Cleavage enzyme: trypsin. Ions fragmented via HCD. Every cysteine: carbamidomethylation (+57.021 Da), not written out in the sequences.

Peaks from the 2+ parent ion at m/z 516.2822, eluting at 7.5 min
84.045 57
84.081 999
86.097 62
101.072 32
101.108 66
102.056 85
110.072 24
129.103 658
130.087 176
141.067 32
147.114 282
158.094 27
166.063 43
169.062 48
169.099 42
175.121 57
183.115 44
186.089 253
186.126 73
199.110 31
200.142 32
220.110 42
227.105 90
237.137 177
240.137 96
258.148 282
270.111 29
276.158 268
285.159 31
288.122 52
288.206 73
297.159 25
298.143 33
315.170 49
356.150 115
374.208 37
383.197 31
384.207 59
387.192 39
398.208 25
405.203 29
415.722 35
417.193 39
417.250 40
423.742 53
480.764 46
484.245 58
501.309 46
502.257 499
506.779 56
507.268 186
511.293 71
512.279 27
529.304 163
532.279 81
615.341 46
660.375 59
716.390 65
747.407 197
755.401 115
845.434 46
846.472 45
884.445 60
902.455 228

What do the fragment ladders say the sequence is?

From precursor m/z 516.2822 and charge 2+, the neutral mass comes to 1030.550 Da.

We read the y series from the C-terminus, starting from water plus a proton (19.018):
y1 175.121: +156.103 = R
y2 288.206: +113.085 = L/I
y3 417.250: +129.044 = E
y4 532.279: +115.029 = D
y5 660.375: +128.096 = K
y6 747.407: +87.032 = S
y7 846.472: +99.065 = V
Intact peptide (MH+) less the final y ion: 185.09 = a gap that could be A + N, or G + Q

b ladder, read from the N-terminal end, beginning with a proton (1.007):
b2 186.089: +185.082 = a gap that could be A + N, or G + Q
b3 285.159: +99.070 = V

Sequence with mass gaps: {185.082}VSKDELR. Any L could be I.

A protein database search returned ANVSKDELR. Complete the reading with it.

Gap 185.082 -> AN (185.080)
Total: 1030.541 Da calculated, 1030.550 Da from the precursor.

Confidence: almost certain, 99%
Matched peaks: 84.045 (immonium E-18), 84.081 (immonium K-17), 86.097 (immonium L/I), 101.108 (immonium K), 102.056 (immonium E), 158.094 (a2), 169.062 (b2-17), 175.121 (y1), 186.089 (b2), 285.159 (b3), 288.206 (y2), 374.208 (y6^2), 417.250 (y3), 423.742 (y7^2), 480.764 (y8^2), 532.279 (y4), 660.375 (y5), 747.407 (y6), 846.472 (y7)
Probably mixed in: KGETLPEEK (2+, m/z 515.78): 147.114 (y1), 186.126 (b2), 276.158 (y2), 315.170 (b3), 405.203 (y3), 502.257 (y4), 529.304 (b5), 615.341 (y5), 716.390 (y6), 755.401 (b7), 845.434 (y7), 884.445 (b8), 902.455 (y8)